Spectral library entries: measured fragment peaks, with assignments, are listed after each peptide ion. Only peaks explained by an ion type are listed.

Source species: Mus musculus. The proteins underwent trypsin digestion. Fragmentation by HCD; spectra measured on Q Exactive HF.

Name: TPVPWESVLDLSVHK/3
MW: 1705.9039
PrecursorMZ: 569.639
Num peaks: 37
129.102 32 y1-H2O
130.086 16 y1-NH3
147.112 27 y1
159.091 18 immonium W
169.133 30 int. PV-CO
171.112 46 a2
173.128 12 int. LS-CO
181.097 5 b2-H2O
197.128 17 int. PV
199.107 61 b2
201.123 31 int. LS
229.116 22 int. LD
237.133 11 int. VH
256.144 55 int. PW-CO
266.160 50 y2-H2O
280.164 10 b3-H2O
284.137 73 int. PW
284.170 100 y2
298.174 30 b3
324.164 9 int. SVH
383.238 16 y3
395.226 9 b4
406.237 10 y7++
413.180 55 int. PWE
470.270 44 y4
500.213 31 int. PWES
583.354 45 y5
698.381 93 y6
705.372 16 y12++
710.347 23 b6
779.372 40 b7-H2O
797.379 24 b7
811.464 62 y7
878.440 11 b8-H2O
896.454 16 b8
997.562 25 y9
1126.605 25 y10
Estimated probability: 98%